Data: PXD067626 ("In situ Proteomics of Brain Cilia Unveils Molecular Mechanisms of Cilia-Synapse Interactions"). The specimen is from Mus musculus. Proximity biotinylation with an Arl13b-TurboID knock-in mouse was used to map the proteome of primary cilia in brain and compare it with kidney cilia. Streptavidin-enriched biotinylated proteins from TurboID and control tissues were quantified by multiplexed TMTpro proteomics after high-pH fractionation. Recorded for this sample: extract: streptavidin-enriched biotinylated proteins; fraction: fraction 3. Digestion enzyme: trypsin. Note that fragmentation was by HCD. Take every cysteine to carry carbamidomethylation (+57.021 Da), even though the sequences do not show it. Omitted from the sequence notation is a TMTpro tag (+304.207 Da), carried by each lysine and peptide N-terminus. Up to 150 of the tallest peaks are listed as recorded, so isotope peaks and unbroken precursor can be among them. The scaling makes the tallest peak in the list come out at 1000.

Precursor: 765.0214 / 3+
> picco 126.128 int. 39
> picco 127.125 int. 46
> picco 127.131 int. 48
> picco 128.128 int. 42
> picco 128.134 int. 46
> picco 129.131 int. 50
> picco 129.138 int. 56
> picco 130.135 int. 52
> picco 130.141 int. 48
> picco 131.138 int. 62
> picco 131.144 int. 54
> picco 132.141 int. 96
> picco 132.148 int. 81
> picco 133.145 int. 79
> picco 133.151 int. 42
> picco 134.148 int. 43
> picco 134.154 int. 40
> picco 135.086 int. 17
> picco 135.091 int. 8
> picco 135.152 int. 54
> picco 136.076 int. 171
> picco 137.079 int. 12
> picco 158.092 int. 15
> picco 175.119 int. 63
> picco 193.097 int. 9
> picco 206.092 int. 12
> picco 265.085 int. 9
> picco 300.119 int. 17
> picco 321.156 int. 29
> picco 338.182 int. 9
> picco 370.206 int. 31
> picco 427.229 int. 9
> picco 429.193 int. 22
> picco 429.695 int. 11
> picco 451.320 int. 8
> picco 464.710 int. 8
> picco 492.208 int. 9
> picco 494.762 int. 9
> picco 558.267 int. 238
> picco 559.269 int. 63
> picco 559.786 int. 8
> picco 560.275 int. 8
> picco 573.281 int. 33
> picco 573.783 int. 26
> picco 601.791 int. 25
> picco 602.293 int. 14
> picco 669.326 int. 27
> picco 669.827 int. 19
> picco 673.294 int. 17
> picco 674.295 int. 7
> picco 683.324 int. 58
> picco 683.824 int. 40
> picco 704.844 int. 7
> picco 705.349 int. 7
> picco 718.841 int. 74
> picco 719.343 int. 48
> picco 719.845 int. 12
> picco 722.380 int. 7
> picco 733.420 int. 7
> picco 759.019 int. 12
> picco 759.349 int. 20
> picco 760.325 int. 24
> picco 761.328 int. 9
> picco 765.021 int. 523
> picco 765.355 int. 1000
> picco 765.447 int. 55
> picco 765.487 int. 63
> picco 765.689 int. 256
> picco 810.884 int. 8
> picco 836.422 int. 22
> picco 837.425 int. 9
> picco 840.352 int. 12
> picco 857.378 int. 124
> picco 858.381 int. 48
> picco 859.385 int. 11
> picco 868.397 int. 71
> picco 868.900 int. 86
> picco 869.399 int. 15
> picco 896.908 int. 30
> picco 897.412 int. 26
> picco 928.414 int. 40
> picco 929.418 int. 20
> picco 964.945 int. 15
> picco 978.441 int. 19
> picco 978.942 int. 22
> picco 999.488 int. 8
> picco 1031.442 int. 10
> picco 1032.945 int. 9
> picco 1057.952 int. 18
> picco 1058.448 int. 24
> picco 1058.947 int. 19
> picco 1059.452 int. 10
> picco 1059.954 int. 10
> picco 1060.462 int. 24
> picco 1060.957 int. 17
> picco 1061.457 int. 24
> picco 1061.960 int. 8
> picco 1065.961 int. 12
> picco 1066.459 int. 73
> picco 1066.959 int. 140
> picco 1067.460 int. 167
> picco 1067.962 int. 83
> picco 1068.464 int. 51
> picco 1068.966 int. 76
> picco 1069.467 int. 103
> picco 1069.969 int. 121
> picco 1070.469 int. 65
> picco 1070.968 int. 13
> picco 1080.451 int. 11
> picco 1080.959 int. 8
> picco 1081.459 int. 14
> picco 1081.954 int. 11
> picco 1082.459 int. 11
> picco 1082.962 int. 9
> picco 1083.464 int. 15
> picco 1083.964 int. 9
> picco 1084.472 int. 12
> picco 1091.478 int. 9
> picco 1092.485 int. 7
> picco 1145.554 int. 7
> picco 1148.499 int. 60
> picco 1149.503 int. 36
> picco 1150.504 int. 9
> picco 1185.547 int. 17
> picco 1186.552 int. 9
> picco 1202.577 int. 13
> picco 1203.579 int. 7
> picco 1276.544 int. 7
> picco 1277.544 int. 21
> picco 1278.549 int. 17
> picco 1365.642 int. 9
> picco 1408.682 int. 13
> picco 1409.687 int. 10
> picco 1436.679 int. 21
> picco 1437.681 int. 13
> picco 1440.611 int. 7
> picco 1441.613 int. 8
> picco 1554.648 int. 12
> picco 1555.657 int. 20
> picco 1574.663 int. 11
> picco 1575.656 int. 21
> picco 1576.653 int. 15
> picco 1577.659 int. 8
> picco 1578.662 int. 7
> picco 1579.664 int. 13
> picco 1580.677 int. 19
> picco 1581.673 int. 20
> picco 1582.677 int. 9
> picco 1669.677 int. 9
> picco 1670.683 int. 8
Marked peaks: reporter ion 126.128, reporter ion 127.125, reporter ion 127.131, reporter ion 128.128, reporter ion 128.134, reporter ion 129.131, reporter ion 129.138, reporter ion 130.135, reporter ion 130.141, reporter ion 131.138, reporter ion 131.144, reporter ion 132.141, reporter ion 132.148, reporter ion 133.145, reporter ion 133.151, reporter ion 134.148, reporter ion 134.154, reporter ion 135.152, imm(Y) 136.076, imm(Y) iso1 137.079, y1-NH3 158.092, y1 175.119, int PSD 300.119, y2-NH3 321.156, y2 338.182, b3++ 370.206, b4++ 427.229, y7++ 429.193, y7++ iso1 429.695, y8++ 464.710, y4 558.267, y4 iso1 559.269, y4 iso2 560.275, b6++ 573.281, b6++ iso1 573.783, b7++ 601.791, b7++ iso1 602.293, y5 673.294, y5 iso1 674.295, b8++ 683.324, b8++ iso1 683.824, b9++ 718.841, b9++ iso1 719.343, b9++ iso2 719.845, b3-NH3 722.380, precursor-H2O+++ 759.019, precursor-NH3+++ 759.349, y6 760.325, y6 iso1 761.328, precursor+++ 765.021, precursor+++ iso1 765.355, precursor+++ iso2 765.689, b11++ 810.884, b4-NH3 836.422, b4-NH3 iso1 837.425, y7-NH3 840.352, y7 857.378, y7 iso1 858.381, y7 iso2 859.385, b12++ 868.397, b12++ iso1 868.900, b12++ iso2 869.399, b13++ 896.908, b13++ iso1 897.412, y8 928.414, y8 iso1 929.418, b14++ 978.441, b14++ iso1 978.942, b5-NH3 999.488, y9 1091.478, y9 iso1 1092.485, b6 1145.554, y10 1148.499, y10 iso1 1149.503, y10 iso2 1150.504, b7-NH3 1185.547, b7-NH3 iso1 1186.552, b7 1202.577, b7 iso1 1203.579, y11 1277.544, y11 iso1 1278.549, b8 1365.642, a9 1408.682, a9 iso1 1409.687, b9 1436.679, b9 iso1 1437.681, y12 1440.611, y12 iso1 1441.613, y13 1554.648, y13 iso1 1555.657, y14 1669.677, y14 iso1 1670.683
Top hit: YRDNYEGYAPSDGYYR, secure, 99%
Mods: only the fixed ones
Formula: C97[13C]7H142N24[15N]2O33
Precursor error: +0.7 ppm
Matched intensity: 75%
Source protein: Synaptic vesicle glycoprotein 2B (Sv2b, Q8BG39)
Species: Mus musculus
Measured neutral mass: 2292.042 Da
Order taken from the database: Y1-R2